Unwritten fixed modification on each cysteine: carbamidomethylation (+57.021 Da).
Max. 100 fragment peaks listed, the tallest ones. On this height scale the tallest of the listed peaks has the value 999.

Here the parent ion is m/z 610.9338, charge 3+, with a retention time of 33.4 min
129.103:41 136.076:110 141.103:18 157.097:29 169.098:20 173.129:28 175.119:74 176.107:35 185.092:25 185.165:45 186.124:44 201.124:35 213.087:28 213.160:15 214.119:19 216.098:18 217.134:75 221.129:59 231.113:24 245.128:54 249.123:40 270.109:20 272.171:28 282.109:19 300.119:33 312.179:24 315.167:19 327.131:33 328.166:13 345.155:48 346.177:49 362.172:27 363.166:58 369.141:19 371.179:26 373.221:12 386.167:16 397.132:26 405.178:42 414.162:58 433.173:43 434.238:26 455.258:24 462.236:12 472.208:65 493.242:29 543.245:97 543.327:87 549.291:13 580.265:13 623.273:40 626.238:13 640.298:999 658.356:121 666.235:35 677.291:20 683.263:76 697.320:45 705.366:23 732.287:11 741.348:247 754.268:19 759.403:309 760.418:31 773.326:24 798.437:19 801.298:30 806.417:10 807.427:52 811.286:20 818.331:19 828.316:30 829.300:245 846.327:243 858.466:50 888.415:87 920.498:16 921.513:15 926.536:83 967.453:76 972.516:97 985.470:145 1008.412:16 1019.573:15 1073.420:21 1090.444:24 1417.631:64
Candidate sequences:
- SPDNPN(deam)GYPFTPACHR | fairly confident
Modifications: deamidation on N6; Molecular formula: C79H111N23O26S; Monoisotopic mass: 1829.7791 Da; Error: +0.2 ppm; Matched intensity: 68%; Protein's organism: Sordaria macrospora; Neutral mass: 1829.780 Da
Ion assignments: 136.076 [imm(Y)] | 141.103 [int PA-CO] | 157.097 [a2] | 169.098 [int PA] | 175.119 [y1] | 185.092 [b2] | 213.087 [int PD] | 217.134 [int PF-CO] | 221.129 [int FT-CO] | 231.113 [int FT-H2O] | 245.128 [int PF] | 249.123 [int FT] | 270.109 [int PN(deam)G] | 282.109 [b3-H2O] | 300.119 [b3] | 312.179 [y2] | 327.131 [int PDN] | 328.166 [int PFT-H2O] | 346.177 [int PFT] | 362.172 [y6-H2O^2] | 371.179 [y6^2] | 386.167 [a4] | 397.132 [b4-NH3] | 414.162 [b4] | 433.173 [int PN(deam)GY] | 472.208 [y3] | 493.242 [y8^2] | 543.245 [y4] | 623.273 [y5-NH3] | 626.238 [b6] | 640.298 [y5] | 666.235 [b7-NH3] | 677.291 [int PN(deam)GYPF] | 683.263 [b7] | 741.348 [y6] | 818.331 [a8] | 828.316 [b8-H2O] | 829.300 [b8-NH3] | 846.327 [b8] | 888.415 [y7] | 967.453 [y8-H2O] | 985.470 [y8] | 1073.420 [b10-NH3] | 1090.444 [b10] | 1417.631 [y12]

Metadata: Sampled organism(s): Sordaria macrospora. Sample details: strain: R19027 (wild type); genotype: wild type; genome: PRJNA391581; material: mycelium; time: 7 days; medium: BMM liquid medium; method: trypsin digestion, pH 8. The proteins had been digested by trypsin.